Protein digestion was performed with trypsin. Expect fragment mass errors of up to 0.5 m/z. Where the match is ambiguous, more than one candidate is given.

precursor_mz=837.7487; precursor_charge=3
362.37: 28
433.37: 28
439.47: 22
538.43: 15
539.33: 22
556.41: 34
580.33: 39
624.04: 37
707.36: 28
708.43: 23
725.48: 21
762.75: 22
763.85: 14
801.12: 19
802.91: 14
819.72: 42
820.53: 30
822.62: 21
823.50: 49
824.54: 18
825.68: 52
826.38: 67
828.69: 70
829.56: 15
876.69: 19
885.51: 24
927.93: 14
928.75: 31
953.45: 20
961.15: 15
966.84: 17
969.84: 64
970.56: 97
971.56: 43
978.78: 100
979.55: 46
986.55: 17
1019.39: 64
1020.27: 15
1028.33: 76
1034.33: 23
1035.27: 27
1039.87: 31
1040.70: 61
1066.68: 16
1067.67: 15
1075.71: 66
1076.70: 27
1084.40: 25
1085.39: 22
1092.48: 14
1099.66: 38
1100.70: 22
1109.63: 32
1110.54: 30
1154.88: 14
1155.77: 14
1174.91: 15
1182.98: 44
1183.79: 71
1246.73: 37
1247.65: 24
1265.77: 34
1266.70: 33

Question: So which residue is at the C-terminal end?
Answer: Lysine [K].

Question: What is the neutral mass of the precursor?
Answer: 2510.224 Da, from (m/z − 1.00728) × 3.

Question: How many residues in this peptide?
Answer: It has 24 residues.

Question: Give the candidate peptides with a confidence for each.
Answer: NAGTIVWNGPVGVFEFDQFAGGTK, secure

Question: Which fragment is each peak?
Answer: 362.37 is y4+; 433.37 is y5+; 538.43 is b6-H2O+; 539.33 is b6-NH3+; 556.41 is b6+; 580.33 is y6+; 624.04 is y11++; 708.43 is y7+; 725.48 is b7-NH3+; 823.50 is y8+; 824.54 is y8+ 13C; 828.69 is y16++; 876.69 is y17-H2O++; 885.51 is y17++ or a9+; 966.84 is b18++; 970.56 is y9+; 971.56 is y9+ 13C; 978.78 is y18++; 1028.33 is y19++; 1066.68 is b20-H2O++; 1075.71 is b20++; 1099.66 is y10+; 1100.70 is y10+ 13C; 1109.63 is b11+; 1182.98 is b23++; 1246.73 is y11+; 1247.65 is y11+ 13C; 1265.77 is b13+; 1266.70 is b13+ 13C

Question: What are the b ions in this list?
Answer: b6, b11, b13, b18, b20 and b23.